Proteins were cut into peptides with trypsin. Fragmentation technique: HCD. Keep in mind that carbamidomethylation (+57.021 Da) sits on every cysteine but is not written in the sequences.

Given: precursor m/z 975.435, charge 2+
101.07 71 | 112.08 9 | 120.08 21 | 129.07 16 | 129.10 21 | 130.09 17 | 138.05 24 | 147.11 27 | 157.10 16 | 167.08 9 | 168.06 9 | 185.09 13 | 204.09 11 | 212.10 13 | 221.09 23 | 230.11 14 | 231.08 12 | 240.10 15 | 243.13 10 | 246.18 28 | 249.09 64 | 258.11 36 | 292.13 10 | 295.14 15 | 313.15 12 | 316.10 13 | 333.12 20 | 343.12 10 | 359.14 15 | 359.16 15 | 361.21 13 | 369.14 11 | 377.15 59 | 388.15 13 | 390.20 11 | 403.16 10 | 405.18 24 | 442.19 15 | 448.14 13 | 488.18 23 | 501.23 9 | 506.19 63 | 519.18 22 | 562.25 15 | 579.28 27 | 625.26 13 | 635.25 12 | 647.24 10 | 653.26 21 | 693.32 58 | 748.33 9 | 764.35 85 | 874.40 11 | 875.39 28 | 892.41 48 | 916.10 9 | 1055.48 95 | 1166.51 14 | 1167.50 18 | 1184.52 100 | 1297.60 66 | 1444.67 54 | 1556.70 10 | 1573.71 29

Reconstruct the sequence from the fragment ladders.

In neutral form, the 2+ precursor at m/z 975.435 has a mass of 1948.855 Da.

y ladder, read from the C-terminal end, beginning with water plus a proton (19.018):
y1 147.11: +128.09 = K
y2 246.18: +99.07 = V
y3 361.21: +115.03 = D
y ion 579.28: +218.07 = a gap (could be A + M(+15.99), or M + S, in either order)
y ion 693.32: +114.04 = N
y ion 764.35: +71.03 = A
y ion 892.41: +128.06 = Q
y ion 1055.48: +163.07 = Y
y ion 1184.52: +129.04 = E
y ion 1297.60: +113.08 = L/I
y ion 1444.67: +147.07 = F
y ion 1573.71: +129.04 = E
Gap between the last y ion and the whole peptide (MH+): 376.15 = an unresolved gap

b ions read from the N-terminal end; the starting point is a proton (1.007):
b2 249.09: +248.08 = a gap (could be M(+15.99) + T, in either order)
b3 377.15: +128.06 = Q
b4 506.19: +129.04 = E
b5 653.26: +147.07 = F

Sequence with mass gaps: <248.08>QEFLEYQAN<218.07>DVK. L stands for leucine or isoleucine, which have the same mass.

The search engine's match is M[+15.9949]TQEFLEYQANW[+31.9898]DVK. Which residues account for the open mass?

- M[+15.9949]T: calculated 248.083, observed 248.08
- W[+31.9898]: calculated 218.069, observed 218.07
The peptide's calculated mass is 1948.851 Da.

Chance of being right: 0.90
Fragment assignments: y1 +K = 147.11, y2 +V = 246.18, y3 +D = 361.21, y4 +W[+31.9898] = 579.28, y5 +N = 693.32, y6 +A = 764.35, y7 +Q = 892.41, y8 +Y = 1055.48, y9 +E = 1184.52, y10 +L = 1297.60, y11 +F = 1444.67, y12 +E = 1573.71, b2 +M[+15.9949]T = 249.09, b3 +Q = 377.15, b4 +E = 506.19, b5 +F = 653.26, y1-18 = 129.10, y1-17 = 130.09, y4-17 = 562.25, y7-18 = 874.40, y7-17 = 875.39, y9-18 = 1166.51, y9-17 = 1167.50, b2-64 = 185.09, b2-18 = 231.08, b3-64 = 313.15, b3-18 = 359.14, b4-64 = 442.19, b4-18 = 488.18, b5-18 = 635.25, b6-18 = 748.33, a2 = 221.09, a5 = 625.26, int. TQ-18 = 212.10, int. TQ = 230.11, int. QE-18 = 240.10, int. LE = 243.13, int. QE = 258.11, int. YQ = 292.13, int. NW[+31.9898] = 333.12, int. TQE = 359.16, int. EFL = 390.20, int. QEF = 405.18, int. NW[+31.9898]D = 448.14, int. ANW[+31.9898]D = 519.18, imm Q = 101.07, imm F = 120.08